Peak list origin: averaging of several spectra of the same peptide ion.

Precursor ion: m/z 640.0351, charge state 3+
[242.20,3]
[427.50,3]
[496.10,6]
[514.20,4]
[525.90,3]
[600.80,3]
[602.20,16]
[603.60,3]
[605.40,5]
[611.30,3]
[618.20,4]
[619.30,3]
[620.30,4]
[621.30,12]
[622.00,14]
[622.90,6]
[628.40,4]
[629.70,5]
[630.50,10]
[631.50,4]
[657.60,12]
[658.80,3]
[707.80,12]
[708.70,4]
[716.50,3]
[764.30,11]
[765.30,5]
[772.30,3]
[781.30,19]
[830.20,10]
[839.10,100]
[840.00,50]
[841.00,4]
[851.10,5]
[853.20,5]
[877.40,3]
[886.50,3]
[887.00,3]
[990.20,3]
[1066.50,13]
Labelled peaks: b2 (242.20), y8(2+) (427.50), y9(2+) (496.10), b10(2+) (602.20), b5 (605.40), y12(2+) (657.60), y13(2+) (707.80), y7 (716.50), y14(2+) (781.30), y15-18(2+) (830.20), y15(2+) (839.10), b15(2+) (851.10), b16(2+) (886.50)
Candidates:
1. LKDFTPLIHHLTNAVAK (99%)
Mods: none
Formula: C89H144N24O23
Theoretical neutral mass: 1917.0836 Da
Share of listed intensity explained: 51%
Bond coverage: 9 of 16
Protein match: Probable thiamine biosynthetic bifunctional enzyme (thi4, P40386)
Order not shown by the fragments: L1-K2, P6-I8, L11-V15

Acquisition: The sample material stems from Schizosaccharomyces pombe. Note that fragmentation was by CID. The fragment scans are low resolution (about ±0.5 m/z).